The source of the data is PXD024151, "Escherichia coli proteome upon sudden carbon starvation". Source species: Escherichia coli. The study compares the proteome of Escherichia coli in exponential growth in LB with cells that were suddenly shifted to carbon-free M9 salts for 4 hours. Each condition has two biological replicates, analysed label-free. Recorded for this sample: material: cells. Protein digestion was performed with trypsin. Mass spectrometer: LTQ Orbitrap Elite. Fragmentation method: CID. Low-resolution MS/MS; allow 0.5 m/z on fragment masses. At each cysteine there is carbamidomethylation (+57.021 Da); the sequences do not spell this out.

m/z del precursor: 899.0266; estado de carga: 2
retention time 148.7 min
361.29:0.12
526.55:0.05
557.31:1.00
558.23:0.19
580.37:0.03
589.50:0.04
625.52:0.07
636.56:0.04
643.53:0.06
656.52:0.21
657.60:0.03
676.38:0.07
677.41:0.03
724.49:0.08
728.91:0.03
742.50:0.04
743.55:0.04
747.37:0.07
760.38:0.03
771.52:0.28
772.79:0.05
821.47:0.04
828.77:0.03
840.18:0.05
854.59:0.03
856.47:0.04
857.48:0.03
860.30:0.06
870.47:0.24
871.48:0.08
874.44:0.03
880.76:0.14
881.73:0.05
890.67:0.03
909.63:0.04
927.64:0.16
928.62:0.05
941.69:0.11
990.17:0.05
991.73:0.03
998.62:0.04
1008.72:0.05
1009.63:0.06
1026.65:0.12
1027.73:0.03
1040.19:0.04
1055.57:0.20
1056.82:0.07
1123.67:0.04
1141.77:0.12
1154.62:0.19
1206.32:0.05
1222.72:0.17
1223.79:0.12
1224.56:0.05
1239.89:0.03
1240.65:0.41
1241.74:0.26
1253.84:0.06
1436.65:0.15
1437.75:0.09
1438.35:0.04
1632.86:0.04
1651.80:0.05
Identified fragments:
| m/z | ion |
|---|---|
| 361.29 | y3 |
| 557.31 | y5 |
| 558.23 | y5+i |
| 625.52 | b6-H2O |
| 643.53 | b6 |
| 656.52 | y6 |
| 657.60 | y6+i |
| 724.49 | b7-H2O |
| 742.50 | b7 |
| 771.52 | y7 |
| 856.47 | b8 |
| 870.47 | y8 |
| 871.48 | y8+i |
| 909.63 | b9-H2O |
| 927.64 | b9 |
| 928.62 | b9+i |
| 941.69 | y9 |
| 998.62 | a10 |
| 1008.72 | b10-H2O |
| 1009.63 | b10-NH3 |
| 1026.65 | b10 |
| 1027.73 | b10+i |
| 1055.57 | y10 |
| 1123.67 | b11-H2O |
| 1141.77 | b11 |
| 1154.62 | y11 |
| 1222.72 | b12-H2O |
| 1240.65 | b12 |
| 1241.74 | b12+i |
| 1253.84 | y12 |
| 1436.65 | b14 |
| 1437.75 | b14+i |
| 1632.86 | b16-H2O |
Hits:
#1 SILTEVVNAVDVPVTLK 99%
Monoisotopic mass: 1796.0295 Da
Bonds covered: 9 of 16
Protein: tRNA-dihydrouridine synthase B (dusB, P0ABT7)
Residues: 123-139
Taxon: Escherichia coli
Residues the ladder does not order: S1-E5, P13-V14, T15-K17